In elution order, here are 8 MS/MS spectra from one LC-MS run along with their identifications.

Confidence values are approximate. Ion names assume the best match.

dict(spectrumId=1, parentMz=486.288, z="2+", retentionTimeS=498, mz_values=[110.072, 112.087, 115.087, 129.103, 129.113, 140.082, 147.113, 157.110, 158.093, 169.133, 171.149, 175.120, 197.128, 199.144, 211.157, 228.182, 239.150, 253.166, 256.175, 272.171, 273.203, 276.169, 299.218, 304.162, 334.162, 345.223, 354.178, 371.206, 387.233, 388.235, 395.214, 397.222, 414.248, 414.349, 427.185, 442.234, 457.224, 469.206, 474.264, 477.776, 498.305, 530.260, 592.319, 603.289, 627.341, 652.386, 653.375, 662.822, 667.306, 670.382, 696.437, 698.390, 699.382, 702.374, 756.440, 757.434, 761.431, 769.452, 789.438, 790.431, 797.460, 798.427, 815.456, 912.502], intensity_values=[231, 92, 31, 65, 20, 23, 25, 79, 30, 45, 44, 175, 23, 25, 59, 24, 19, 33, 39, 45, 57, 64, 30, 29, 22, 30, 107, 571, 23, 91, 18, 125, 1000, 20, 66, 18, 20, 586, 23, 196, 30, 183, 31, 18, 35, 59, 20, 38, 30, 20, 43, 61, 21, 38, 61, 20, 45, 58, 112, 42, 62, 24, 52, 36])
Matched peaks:
y1	175.12
y3	345.22
y4	474.26
y6	702.37
y7	815.46
b4	498.31
b5	627.34
b6	698.39
b7	797.46
y1-18	157.11
y1-17	158.09
y2-18	256.18
y7-17	798.43
b2-17	253.17
a1	129.11
a6	670.38
a7	769.45
p-17^2+	477.78
immonium R-17	112.09
Candidates:
- RLVEEAVR (very high)
Molecular formula: C41H74N14O13 | Protein match: RNA polymerase sigma factor 54 interaction domain protein (DEACI_0392, A0A8S0Y1P5) | Order not fixed by the main ion series: V3-E4

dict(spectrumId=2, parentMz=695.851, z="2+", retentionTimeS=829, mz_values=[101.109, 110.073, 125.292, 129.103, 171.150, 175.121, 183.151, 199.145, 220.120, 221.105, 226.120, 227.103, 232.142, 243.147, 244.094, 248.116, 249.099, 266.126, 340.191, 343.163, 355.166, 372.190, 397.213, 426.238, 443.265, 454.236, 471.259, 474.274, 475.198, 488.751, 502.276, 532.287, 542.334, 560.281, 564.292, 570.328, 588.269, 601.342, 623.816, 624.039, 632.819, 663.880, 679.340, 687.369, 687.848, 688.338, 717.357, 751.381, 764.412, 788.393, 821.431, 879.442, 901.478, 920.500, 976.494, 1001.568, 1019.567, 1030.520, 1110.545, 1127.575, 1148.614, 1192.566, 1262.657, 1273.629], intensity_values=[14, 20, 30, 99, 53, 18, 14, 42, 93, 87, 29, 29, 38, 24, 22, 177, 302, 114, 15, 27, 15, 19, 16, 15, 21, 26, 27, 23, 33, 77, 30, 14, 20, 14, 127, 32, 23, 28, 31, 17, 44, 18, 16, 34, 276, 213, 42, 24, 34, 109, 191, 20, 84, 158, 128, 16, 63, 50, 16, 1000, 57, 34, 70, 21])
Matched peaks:
y1	175.12
y7	751.38
y9	879.44
y10	976.49
y10^2+	488.75
y12	1192.57
b2	199.15
y13-18	1273.63
b4-18	397.21
b8-18	679.34
a2	171.15
Candidates:
- VVSEPGAGTTVSMR (high)
Molecular formula: C57H99N17O21S | Protein match: histidine kinase (DEACI_1336, A0A8S0VWB6) | Order not fixed by the main ion series: S3-E4, G6-A7, G8-M13
Probably co-isolated: KNEVVGYVAQAGR [z=2] - y2 232.14, b2 243.15, b3 372.19, b4 471.26, y5 502.28, b5 570.33, y6 601.34, y7 764.41, y8 821.43, y9 920.50, y10 1019.57, y11 1148.61, y12 1262.66

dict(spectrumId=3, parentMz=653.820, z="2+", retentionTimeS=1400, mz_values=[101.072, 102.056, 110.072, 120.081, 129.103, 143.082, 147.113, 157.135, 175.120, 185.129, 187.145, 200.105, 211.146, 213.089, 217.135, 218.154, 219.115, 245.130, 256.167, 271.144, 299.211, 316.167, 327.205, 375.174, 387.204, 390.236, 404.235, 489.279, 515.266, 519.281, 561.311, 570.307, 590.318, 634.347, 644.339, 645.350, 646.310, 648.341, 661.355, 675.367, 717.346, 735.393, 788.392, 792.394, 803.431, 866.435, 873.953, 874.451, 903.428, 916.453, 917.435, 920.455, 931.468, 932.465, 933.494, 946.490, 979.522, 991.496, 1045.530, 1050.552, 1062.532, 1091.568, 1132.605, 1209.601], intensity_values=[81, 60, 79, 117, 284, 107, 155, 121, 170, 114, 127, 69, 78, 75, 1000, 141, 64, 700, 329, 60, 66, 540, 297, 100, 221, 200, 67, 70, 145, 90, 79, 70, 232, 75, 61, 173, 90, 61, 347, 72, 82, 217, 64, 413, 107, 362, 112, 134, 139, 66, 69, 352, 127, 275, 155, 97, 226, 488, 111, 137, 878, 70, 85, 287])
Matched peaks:
y1	175.12
y5	489.28
y6	675.37
y7	803.43
y8	932.47
y9	1045.53
b3	375.17
immonium Q	101.07
immonium E	102.06
Candidates:
- M(+15.99)NLEQWTVGGR (high)
Molecular formula: C55H87N17O18S | Protein match: Na+/solute symporter (DEACI_0804, A0A8S0Y034) | Order not fixed by the main ion series: M1-N2, T7-G10
Probably co-isolated: AALAIMTTDTVAK [z=2] - b2 143.08, y1 147.11, b3 256.17, b4 327.21, y6 634.35, y7 735.39, y8 866.44, y9 979.52, y10 1050.55

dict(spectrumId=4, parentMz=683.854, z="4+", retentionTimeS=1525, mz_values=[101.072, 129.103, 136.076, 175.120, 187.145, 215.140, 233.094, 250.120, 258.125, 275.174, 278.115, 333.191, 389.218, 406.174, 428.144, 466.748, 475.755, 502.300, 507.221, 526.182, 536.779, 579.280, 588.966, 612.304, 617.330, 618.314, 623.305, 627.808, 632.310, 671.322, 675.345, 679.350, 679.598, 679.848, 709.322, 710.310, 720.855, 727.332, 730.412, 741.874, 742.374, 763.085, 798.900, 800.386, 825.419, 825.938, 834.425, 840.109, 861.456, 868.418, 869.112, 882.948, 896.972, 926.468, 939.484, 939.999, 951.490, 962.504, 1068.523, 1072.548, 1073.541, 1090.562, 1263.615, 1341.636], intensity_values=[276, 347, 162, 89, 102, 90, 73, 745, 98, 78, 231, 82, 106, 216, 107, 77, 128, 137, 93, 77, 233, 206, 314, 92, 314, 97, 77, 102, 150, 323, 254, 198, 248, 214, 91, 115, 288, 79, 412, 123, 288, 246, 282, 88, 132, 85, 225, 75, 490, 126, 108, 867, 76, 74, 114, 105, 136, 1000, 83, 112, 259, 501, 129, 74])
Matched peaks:
y1	175.12
y3	333.19
y8	962.50
y10^2+	627.81
y11	1341.64
y11^2+	671.32
y12^2+	720.86
y14^2+	798.90
y15^2+	834.43
y16^2+	882.95
y16^3+	588.97
y17^2+	939.48
y21^3+	763.09
b7	727.33
y9-18	1073.54
y15-18^2+	825.42
b4-18	428.14
b5-17	526.18
b7-18	709.32
b7-17	710.31
b9-17	951.49
b9-18^2+	475.76
a1	101.07
p-18^4+	679.35
p-17^4+	679.60
immonium Y	136.08
p-17^4+ 13C	679.85
Candidates:
- QSDDPLAKLPAGVVSYEEKEKDASR (very high)
Molecular formula: C117H190N32O43 | Protein match: MttA/Hcf106 family (DEACI_2413, A0A8S0Y377) | Order not fixed by the main ion series: Q1-D4, P5-A7, G12-V13, Y16-E17, E18-D22, A23-S24
Probably co-isolated: NYQTMLDLNAGK [z=2] - y3 275.17, b2 278.12, y4 389.22, b3 406.17, y5 502.30, b4 507.22, y6 617.33, y7 730.41, y8 861.46, y10 1090.56

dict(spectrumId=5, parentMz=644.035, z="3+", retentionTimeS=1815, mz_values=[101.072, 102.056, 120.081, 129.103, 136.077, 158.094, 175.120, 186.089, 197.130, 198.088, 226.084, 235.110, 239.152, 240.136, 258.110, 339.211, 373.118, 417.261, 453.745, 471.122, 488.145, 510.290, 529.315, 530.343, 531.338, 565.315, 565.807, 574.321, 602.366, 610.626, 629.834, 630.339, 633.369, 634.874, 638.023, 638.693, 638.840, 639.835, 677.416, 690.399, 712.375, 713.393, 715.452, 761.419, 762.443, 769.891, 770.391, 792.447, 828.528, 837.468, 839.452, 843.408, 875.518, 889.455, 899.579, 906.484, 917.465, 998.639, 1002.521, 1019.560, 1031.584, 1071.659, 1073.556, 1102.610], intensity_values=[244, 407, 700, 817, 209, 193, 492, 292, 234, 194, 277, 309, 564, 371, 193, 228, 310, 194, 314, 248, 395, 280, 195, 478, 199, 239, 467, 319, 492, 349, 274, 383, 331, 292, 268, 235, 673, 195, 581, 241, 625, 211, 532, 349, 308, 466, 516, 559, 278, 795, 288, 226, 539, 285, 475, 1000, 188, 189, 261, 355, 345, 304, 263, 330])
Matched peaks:
y1	175.12
y5	602.37
y6	715.45
y7	828.53
y8	899.58
y9	998.64
y15^2+	837.47
y1-17	158.09
b2-18	239.15
b2-17	240.14
a1	101.07
p-18^3+	638.02
immonium E	102.06
immonium F	120.08
Candidates:
- QKPTNSEFVALLADKLR (high)
Molecular formula: C86H144N24O26 | Protein match: Stage 0 sporulation protein A homolog (DEACI_1839, A0A8S0XBF9) | Order not fixed by the main ion series: Q1-K2, P3-F8, A13-L16
Probably co-isolated: ENM(+15.99)DFEQINDFLNKR [z=3] - y3 417.26, y4 530.34, y5 677.42, y7 906.48

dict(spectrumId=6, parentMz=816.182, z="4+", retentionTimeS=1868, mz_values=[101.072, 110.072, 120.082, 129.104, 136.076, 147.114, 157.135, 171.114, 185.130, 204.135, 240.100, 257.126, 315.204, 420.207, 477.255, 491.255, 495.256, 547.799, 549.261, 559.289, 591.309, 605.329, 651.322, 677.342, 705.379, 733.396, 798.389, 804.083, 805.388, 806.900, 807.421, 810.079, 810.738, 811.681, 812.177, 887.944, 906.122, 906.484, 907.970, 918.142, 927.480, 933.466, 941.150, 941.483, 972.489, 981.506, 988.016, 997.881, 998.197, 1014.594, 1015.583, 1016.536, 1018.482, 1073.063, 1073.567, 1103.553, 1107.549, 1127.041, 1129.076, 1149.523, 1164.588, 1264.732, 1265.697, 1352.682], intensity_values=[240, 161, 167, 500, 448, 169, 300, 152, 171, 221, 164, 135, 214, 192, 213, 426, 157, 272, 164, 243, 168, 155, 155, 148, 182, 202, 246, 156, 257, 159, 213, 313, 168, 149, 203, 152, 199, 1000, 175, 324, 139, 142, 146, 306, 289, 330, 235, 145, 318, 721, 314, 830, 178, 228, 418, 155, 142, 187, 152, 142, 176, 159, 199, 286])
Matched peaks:
y1	147.11
y4	420.21
y7	705.38
y10	1014.59
y12	1264.73
y17^2+	906.48
y18^2+	988.02
y19^2+	1016.54
y20^2+	1073.06
b2	185.13
b5	605.33
b7	733.40
b9^2+	495.26
b10^2+	559.29
y1-18	129.10
b9-17	972.49
b21-17^2+	1164.59
a2	157.14
p-18^4+	811.68
internal GAQ	257.13
immonium Q	101.07
immonium H	110.07
immonium Y	136.08
y20^2+ 13C	1073.57
Candidates:
- AIKEYGAQQQIGYPDTAYHLPVITALSGEK (high)
Molecular formula: C148H229N37O46 | Protein match: CO-methylating acetyl-CoA synthase (DEACI_1304, A0A8S0WGF2) | Order not fixed by the main ion series: A1-I2, K3-Y5, G6-A7, P14-Y18, H19-L20, P21-I23, T24-L26, S27-E29

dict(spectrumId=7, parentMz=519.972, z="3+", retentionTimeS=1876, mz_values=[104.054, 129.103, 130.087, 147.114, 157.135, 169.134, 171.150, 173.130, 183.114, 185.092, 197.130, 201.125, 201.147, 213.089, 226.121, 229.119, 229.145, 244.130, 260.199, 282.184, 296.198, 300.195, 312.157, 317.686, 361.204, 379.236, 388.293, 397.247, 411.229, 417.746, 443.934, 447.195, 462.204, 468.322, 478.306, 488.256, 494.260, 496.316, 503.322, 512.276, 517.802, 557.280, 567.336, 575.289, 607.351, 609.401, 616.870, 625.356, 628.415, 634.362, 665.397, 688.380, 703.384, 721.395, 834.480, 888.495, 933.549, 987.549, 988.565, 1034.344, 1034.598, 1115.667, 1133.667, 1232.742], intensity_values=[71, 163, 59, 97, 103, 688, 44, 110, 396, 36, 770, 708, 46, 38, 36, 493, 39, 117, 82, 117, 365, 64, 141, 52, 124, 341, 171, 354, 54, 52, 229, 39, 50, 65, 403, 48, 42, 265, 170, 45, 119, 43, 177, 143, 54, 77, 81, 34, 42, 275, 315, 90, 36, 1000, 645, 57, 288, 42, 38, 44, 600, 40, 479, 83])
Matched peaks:
y1	147.11
y2	260.20
y3	388.29
y4	503.32
y5	634.36
y5^2+	317.69
y6	721.40
y6^2+	361.20
y7	834.48
y7^2+	417.75
y8	933.55
y9	1034.60
y9^2+	517.80
y10	1133.67
y10^2+	567.34
y11	1232.74
y11^2+	616.87
y12^2+	665.40
y12^3+	443.93
b2	229.12
b6	625.36
y1-18	129.10
y1-17	130.09
y6-18	703.38
b6-18	607.35
a2	201.13
internal PV-28	169.13
internal DP-28	185.09
internal PV	197.13
internal DP	213.09
internal DK	244.13
internal VVT-18	282.18
internal PVV	296.20
internal VVT	300.20
internal DPV	312.16
internal PVVT	397.25
internal DPVV	411.23
internal ISMD	447.20
internal SMDK	462.20
internal MDKL	488.26
internal PVVTV	496.32
internal PVVTVI	609.40
immonium M	104.05
Candidates:
- LDPVVTVISMDKLK (very high)
Molecular formula: C70H124N16O21S | Protein match: Cytochrome-c oxidase (DEACI_0711, A0A8S0WEF1) | Order not fixed by the main ion series: L1-D2

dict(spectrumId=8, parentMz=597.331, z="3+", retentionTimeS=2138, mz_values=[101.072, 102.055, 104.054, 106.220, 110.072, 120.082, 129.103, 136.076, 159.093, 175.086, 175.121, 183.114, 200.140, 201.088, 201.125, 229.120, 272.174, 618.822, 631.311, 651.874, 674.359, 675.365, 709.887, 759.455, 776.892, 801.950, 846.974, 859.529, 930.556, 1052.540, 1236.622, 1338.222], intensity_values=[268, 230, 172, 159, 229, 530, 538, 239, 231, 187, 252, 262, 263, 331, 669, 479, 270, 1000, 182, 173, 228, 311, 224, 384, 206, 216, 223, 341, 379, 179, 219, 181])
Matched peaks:
y1	175.12
y9	1052.54
y11	1236.62
y11^2+	618.82
y12^2+	675.37
b2	229.12
a2	201.13
immonium E	102.06
immonium F	120.08
Candidates:
- DLLVLPSFEDISASKR (high)
Molecular formula: C80H132N20O26 | Protein match: UPF0313 protein CPE1196 (DEACI_0377, A0A8S0WH78) | Order not fixed by the main ion series: D1-L2, L3-V4, P6-S7, F8-K15

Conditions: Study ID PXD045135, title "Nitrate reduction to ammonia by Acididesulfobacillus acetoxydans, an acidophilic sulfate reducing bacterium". Taxon: Acididesulfobacillus acetoxydans. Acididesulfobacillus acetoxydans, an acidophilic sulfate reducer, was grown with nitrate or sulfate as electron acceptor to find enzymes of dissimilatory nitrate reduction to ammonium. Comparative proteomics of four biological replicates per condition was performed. Experimental condition: strain: DSM 29876; material: cells; medium: anoxic basal medium with glycerol and yeast extract; time: mid-exponential phase; treatment: nitrate as electron acceptor (20 mM nitrate). Digestion of the proteins employed trypsin. Fragmentation: HCD; instrument: Orbitrap Exploris 480.